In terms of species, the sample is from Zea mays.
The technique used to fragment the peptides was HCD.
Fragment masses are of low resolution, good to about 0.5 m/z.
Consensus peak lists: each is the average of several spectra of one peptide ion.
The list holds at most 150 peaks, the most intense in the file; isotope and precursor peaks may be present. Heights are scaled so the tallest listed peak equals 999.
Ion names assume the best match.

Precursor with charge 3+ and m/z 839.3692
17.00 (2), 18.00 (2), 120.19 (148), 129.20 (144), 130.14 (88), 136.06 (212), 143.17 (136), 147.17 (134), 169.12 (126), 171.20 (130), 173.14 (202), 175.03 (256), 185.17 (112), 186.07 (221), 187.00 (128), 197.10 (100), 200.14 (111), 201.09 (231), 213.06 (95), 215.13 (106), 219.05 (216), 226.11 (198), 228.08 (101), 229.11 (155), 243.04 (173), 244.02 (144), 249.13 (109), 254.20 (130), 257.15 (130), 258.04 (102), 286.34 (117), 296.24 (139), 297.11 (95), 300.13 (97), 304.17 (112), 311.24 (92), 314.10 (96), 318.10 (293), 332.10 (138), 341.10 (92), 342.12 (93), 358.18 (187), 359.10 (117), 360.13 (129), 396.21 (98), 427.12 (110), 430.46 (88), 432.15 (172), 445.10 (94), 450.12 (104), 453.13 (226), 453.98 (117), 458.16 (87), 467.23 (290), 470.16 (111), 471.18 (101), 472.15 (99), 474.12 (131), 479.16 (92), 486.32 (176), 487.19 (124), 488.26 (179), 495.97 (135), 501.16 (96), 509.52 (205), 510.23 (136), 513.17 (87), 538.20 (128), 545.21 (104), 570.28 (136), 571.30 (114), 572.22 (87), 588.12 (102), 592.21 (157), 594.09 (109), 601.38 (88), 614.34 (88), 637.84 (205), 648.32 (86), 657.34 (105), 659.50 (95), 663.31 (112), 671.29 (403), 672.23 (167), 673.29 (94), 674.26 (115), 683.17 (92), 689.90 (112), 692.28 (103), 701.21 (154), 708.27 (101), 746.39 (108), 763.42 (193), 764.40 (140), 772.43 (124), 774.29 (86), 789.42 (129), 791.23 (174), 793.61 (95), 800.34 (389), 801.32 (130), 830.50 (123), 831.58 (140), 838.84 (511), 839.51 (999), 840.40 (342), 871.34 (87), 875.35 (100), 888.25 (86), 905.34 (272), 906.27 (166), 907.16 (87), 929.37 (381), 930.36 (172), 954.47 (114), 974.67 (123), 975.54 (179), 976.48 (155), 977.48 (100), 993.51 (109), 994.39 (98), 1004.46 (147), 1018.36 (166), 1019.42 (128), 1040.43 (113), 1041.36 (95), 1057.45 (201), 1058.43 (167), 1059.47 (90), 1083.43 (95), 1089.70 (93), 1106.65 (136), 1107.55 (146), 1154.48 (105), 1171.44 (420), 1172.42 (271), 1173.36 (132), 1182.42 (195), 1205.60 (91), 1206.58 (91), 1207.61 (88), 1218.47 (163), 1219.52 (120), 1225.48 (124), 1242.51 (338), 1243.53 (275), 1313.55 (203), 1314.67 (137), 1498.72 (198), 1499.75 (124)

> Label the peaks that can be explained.
120.19,F immonium
136.06,Y immonium
175.03,y1
201.09,b2-H2O
219.05,b2
300.13,b3-H2O
304.17,y2
318.10,b3
432.15,b4
467.23,y3
592.21,b5
614.34,y4
637.84,b12²⁺
657.34,y11²⁺
663.31,b6
671.29,y5
672.23,y5 13C
774.29,b7-NH3
791.23,b7
800.34,y6
801.32,y6 13C
905.34,b8
906.27,b8 13C
929.37,y7
930.36,y7 13C
1018.36,b9
1019.42,b9 13C
1040.43,y8-NH3
1041.36,y8-NH3 13C
1057.45,y8
1154.48,y9-NH3
1171.44,y9
1172.42,y9 13C
1225.48,y10-NH3
1242.51,y10
1243.53,y10 13C
1313.55,y11
1314.67,y11 13C
1498.72,y13
1499.75,y13 13C

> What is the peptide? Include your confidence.
M[Oxidation]AVNC[Carbamidomethyl]AQNIGQAANQEEGFYER
Posterior probability: 0.99
Other contenders: nothing close

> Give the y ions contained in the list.
y1, y2, y3, y4, y5, y6, y7, y8, y9, y10, y11 and y13.

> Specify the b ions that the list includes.
b2, b3, b4, b5, b6, b7, b8, b9 and b12.

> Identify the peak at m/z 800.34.
At m/z 800.34 the ion is y6, which denotes the last 6 residues (EGFYER), charge 1+.